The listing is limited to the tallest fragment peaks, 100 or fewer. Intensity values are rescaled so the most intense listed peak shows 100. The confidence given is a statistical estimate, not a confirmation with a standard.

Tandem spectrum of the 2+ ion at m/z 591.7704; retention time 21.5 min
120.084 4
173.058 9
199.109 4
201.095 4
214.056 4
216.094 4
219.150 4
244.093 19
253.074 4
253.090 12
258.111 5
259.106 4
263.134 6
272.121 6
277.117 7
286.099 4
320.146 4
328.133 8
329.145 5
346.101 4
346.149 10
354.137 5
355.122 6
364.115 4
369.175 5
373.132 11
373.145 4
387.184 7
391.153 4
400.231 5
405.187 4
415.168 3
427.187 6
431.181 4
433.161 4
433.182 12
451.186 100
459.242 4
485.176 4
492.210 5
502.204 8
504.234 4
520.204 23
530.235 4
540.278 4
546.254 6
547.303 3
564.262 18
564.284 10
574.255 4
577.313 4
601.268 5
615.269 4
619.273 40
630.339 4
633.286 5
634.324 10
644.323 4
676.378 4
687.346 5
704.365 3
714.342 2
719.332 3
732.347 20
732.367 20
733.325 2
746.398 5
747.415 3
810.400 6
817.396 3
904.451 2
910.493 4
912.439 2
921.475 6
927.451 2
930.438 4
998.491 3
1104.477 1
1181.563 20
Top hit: DGAEFVIPTM(+15.99)S
Estimated confidence: high, 99%
PTMs: oxidation on M10 | Elemental formula: C51H79N11O19S | Explained intensity: 55% | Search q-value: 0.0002 | Order not fixed by the main ion series: D1-G2, M10-S11
Marked peaks: 120.084 immonium F, 173.058 b2, 199.109 int. PT, 216.094 a3, 244.093 b3, 253.090 y2, 258.111 int. GAE, 259.106 int. EF-H2O, 277.117 int. EF, 354.137 y3, 355.122 b4-H2O, 373.132 b4, 433.182 y4-H2O, 451.186 y4, 492.210 a5, 520.204 b5, 546.254 y5-H2O, 564.262 y5, 601.268 b6-H2O, 619.273 b6, 704.365 a7, 714.342 b7-H2O, 732.347 b7, 810.400 y7, 912.439 b9-H2O

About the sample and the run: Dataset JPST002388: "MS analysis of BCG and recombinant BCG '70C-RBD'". Recorded for this sample: organism: Mycobacterium bovis BCG; medium: Sauton medium; extract: SDS-PAGE gel band, in-gel trypsin digest. Proteins were digested with trypsin. Mass spectrometer used: TripleTOF 5600.